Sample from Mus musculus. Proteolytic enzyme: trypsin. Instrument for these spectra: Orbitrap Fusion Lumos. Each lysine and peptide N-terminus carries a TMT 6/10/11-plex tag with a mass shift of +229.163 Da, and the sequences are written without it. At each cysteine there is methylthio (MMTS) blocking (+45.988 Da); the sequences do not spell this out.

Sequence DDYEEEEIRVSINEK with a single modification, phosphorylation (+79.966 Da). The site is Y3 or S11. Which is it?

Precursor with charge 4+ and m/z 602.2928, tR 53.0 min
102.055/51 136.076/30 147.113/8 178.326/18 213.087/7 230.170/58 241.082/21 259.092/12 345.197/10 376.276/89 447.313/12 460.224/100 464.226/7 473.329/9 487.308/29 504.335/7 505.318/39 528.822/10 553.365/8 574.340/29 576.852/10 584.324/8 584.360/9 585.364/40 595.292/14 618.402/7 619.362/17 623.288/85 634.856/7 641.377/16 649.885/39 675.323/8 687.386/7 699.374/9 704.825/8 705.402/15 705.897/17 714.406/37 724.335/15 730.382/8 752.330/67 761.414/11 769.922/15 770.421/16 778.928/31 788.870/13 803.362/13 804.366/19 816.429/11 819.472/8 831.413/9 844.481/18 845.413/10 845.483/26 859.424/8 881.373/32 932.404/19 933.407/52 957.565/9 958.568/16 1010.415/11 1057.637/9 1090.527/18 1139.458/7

With the modification on S11 there is a fit to b3 at 623.288, b4 at 752.330 and b5 at 881.373; with it on Y3 there is not. The answer is S11, corresponding to DDYEEEEIRVS(ph)INEK.

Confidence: very high
Fragment annotation:
376.276,y1
505.318,y2
619.362,y3
595.292,y12(3+)
345.197,b1
460.224,b2
623.288,b3
752.330,b4
881.373,b5
1010.415,b6
1139.458,b7
704.825,b9(2+)
487.308,y2-H2O
528.822,y7-H3PO4(2+)
585.364,y8-H3PO4(2+)
649.885,y9-H3PO4(2+)
714.406,y10-H3PO4(2+)
778.928,y11-H3PO4(2+)
788.870,b11-H3PO4(2+)
845.413,b12-H3PO4(2+)
724.335,a4
241.082,int(EE-H2O)
259.092,int(EE)
102.055,imm. E
136.076,imm. Y
230.170,intact tag